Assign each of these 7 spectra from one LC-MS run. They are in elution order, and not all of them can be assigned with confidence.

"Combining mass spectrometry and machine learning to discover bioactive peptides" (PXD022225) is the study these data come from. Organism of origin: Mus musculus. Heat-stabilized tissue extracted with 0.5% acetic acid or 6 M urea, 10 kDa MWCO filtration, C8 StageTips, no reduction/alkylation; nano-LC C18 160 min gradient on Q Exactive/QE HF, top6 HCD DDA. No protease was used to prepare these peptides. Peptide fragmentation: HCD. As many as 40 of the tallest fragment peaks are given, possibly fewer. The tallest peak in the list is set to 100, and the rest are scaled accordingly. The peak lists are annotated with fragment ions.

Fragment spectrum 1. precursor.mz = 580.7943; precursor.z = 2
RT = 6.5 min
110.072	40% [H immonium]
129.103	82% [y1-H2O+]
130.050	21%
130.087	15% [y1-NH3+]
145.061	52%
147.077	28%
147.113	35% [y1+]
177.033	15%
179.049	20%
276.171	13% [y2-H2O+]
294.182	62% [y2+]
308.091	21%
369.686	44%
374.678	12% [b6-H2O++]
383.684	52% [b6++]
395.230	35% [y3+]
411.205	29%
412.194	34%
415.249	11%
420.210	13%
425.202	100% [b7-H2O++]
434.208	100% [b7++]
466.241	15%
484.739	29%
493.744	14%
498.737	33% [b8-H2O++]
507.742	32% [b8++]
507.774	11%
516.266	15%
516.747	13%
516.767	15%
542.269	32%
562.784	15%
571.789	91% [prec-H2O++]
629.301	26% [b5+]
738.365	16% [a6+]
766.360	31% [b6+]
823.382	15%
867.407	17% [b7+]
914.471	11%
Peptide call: EQRSQHTFK - probable, 90%
Theoretical neutral mass: 1159.5734 Da
Error: +0.5 ppm
From protein: Chromodomain-helicase-DNA-binding protein 9 (Chd9, Q8BYH8)
Precursor neutral mass: 1159.574 Da

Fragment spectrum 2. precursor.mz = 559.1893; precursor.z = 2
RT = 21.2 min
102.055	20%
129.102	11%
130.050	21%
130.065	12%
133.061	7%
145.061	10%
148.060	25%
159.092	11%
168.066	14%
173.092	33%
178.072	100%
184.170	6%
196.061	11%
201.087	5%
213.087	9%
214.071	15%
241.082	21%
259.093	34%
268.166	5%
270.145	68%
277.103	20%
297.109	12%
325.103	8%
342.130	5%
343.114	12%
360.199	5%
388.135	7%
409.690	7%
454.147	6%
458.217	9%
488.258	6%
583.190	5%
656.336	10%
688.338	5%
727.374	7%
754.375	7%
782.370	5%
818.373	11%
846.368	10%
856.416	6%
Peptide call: none found
Precursor neutral mass: 1116.364 Da

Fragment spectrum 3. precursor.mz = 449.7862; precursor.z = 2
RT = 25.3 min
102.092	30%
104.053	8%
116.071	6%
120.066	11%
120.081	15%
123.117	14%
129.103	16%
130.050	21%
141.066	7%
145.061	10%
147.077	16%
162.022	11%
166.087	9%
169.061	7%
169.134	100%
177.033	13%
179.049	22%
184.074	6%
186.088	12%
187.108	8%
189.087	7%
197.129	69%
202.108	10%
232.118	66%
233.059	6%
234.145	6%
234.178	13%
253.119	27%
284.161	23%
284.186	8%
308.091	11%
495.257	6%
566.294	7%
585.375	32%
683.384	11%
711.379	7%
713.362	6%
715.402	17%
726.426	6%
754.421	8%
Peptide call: unassigned
Precursor neutral mass: 897.558 Da

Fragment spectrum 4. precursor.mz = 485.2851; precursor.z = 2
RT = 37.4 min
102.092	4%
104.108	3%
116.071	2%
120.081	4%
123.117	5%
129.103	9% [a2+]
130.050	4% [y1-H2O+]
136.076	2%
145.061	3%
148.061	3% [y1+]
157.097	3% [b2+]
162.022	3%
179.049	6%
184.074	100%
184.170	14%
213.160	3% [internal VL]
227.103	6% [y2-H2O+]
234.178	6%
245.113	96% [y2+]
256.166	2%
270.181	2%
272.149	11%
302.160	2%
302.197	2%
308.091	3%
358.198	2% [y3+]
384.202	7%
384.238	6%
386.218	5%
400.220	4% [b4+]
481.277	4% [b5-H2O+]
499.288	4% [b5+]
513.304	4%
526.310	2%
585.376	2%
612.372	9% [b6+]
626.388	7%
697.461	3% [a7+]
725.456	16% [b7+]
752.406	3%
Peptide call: VGDKVLLPE - likely, 75%; GKDVVILPE - unlikely, 25%
Precursor neutral mass: 968.556 Da

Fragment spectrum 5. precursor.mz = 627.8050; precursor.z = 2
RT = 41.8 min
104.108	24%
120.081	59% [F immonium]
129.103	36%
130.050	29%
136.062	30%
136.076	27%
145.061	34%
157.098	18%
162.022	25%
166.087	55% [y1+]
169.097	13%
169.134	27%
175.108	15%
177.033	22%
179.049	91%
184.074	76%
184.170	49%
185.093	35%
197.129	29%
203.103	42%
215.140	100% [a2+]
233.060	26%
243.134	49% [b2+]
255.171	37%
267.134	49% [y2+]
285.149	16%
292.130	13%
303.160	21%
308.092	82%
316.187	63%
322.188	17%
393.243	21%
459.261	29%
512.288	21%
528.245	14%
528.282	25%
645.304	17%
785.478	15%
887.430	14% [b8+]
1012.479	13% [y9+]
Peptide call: LEGDNKMVTTF - probable, 85%
Theoretical neutral mass: 1253.5962 Da
Error: -0.6 ppm
From protein: Fatty acid-binding protein, liver (Fabp1, P12710)
Precursor neutral mass: 1253.595 Da

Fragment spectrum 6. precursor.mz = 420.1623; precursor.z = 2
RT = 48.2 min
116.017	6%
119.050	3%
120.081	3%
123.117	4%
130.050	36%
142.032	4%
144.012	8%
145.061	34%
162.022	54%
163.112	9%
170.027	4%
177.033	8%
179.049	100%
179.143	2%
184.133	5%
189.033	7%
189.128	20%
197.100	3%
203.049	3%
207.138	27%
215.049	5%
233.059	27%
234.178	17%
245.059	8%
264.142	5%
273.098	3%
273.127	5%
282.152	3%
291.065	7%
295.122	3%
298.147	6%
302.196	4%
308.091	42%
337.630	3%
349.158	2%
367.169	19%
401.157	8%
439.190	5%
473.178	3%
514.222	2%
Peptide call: none found
Precursor neutral mass: 838.310 Da

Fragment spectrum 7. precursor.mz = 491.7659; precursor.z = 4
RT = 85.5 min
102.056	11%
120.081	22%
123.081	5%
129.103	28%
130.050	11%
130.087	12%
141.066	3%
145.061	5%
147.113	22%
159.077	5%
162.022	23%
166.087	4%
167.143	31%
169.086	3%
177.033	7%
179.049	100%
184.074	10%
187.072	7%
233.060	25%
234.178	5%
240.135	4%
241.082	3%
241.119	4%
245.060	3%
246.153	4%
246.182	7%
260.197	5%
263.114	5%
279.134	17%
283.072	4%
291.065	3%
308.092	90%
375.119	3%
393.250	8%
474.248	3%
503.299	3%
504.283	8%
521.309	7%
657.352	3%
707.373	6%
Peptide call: none found
Precursor neutral mass: 1963.034 Da